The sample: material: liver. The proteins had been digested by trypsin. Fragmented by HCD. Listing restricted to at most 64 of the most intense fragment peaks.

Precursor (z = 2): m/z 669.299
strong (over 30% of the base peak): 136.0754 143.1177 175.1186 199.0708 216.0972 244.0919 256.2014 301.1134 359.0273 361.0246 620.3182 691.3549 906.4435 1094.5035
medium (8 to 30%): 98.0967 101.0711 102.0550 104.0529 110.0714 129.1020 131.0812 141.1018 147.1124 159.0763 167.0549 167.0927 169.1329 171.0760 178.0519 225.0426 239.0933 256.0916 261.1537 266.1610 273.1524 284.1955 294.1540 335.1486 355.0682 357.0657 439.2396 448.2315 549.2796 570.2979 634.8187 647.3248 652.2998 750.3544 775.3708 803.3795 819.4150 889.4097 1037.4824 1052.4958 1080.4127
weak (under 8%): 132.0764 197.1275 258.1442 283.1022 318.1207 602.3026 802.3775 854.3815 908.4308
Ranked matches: {"(+57.02)-GEGMSQAATIC(+57.02)R": "65%", "GE(+57.02)GMSQAATIC(+57.02)R": "5%"}
Precursor neutral mass: 1336.583 Da
Assignments (best match):
y1+: 175.1186
y2+: 335.1486
y3+: 448.2315
y4+: 549.2796
y5+: 620.3182
y6+: 691.3549
y7+: 819.4150
y8+: 906.4435
y9+: 1037.4824
y10+: 1094.5035
b2+: 244.0919
b3+: 301.1134
y2-NH3+: 318.1207
y5-H2O+: 602.3026
y7-NH3+: 802.3775
y8-NH3+: 889.4097
b3-H2O+: 283.1022
a2+: 216.0972
immonium Q: 101.0711
immonium E: 102.0550
immonium M: 104.0529